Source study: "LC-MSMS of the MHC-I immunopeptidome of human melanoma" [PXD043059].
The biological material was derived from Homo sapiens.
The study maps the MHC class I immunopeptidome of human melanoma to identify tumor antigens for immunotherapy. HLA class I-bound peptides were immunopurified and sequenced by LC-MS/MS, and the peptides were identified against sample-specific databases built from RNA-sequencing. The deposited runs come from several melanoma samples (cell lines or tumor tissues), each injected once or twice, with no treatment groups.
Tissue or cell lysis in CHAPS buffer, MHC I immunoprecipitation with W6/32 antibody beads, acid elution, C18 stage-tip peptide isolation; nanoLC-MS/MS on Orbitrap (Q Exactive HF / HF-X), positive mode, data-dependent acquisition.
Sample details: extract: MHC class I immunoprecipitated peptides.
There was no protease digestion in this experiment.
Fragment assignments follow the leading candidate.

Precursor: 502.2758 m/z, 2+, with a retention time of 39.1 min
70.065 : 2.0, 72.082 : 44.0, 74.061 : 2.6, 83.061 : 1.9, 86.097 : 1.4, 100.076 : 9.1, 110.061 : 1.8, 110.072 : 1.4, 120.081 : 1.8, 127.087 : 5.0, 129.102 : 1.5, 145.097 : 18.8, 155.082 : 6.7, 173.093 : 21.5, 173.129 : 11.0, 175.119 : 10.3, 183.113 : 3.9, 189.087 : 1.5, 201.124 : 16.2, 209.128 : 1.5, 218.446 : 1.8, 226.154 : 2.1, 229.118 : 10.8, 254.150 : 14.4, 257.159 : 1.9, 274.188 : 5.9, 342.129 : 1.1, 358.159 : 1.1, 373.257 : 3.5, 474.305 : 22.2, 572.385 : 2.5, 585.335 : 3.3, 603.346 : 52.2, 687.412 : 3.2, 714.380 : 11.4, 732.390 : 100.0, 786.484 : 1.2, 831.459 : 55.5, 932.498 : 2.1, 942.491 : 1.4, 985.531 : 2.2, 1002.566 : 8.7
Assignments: 175.12: y1; 274.19: y2; 373.26: y3; 474.31: y4; 603.35: y5; 732.39: y6; 831.46: y7; 932.50: y8; 173.09: b2; 257.16: y2-NH3; 585.34: y5-H2O; 714.38: y6-H2O; 155.08: b2-H2O; 254.15: b3-H2O; 145.10: a2; 173.13: internal-TV-CO; 183.11: internal-TV-H2O; 201.12: internal-TV; 229.12: internal-VE; 358.16: internal-VEE; 72.08: immonium V; 74.06: immonium T
Best candidate: ATVEETVVR
ID confidence: near certain, 99%
Close rivals: none found
Chemical formula: C42H74N12O16
Share of listed intensity explained: 89%
Neutral mass: 1002.537 Da
Residues whose order the peaks leave open: none